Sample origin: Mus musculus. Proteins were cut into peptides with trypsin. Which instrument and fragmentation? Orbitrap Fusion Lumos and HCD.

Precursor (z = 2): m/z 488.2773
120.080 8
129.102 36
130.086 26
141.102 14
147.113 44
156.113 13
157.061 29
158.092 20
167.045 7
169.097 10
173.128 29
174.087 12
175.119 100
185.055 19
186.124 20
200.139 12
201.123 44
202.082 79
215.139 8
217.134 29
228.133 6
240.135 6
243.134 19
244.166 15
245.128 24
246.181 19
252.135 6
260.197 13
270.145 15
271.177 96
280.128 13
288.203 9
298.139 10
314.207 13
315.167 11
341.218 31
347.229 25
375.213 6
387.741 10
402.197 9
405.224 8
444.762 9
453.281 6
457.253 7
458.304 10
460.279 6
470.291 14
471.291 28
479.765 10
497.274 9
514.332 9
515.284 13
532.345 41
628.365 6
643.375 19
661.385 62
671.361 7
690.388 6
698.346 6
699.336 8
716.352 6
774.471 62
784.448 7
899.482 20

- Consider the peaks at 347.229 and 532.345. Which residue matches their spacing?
  The step is 185.116; lysine (K) with carbamidomethylation has residue mass 185.116 and matches it.

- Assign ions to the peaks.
  202.08 is b2; 661.39 is y5; 774.47 is y6; 147.11 is y1; 532.35 is y4; 129.10 is y1-H2O; 130.09 is y1-NH3; 347.23 is y3; 185.06 is b2-NH3; 643.38 is y5-H2O; 260.20 is y2; 515.28 is int LEK(cam)S; 174.09 is a2; 315.17 is b3; 298.14 is b3-NH3; 387.74 is y6++; 479.77 is prec-NH3++; 514.33 is y4-H2O; 402.20 is int EK(cam)S; 444.76 is y7++; 699.34 is b6-NH3; 716.35 is b6; 698.35 is b6-H2O

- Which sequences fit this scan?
  SNLEK(cam)SLK
Confidence: fairly high
Runners-up: nothing close

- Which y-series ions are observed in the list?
  y1, y2, y3, y4, y5, y6 and y7.

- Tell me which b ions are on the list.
  b2, b3 and b6.

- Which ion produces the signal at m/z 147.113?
  The ion at m/z 147.113 is y1, corresponding to the last residue (K), charge 1+.

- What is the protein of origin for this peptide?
  Aldo-keto reductase family 1, member C19 (Akr1c19, G3X9Y6), residues 97 to 104.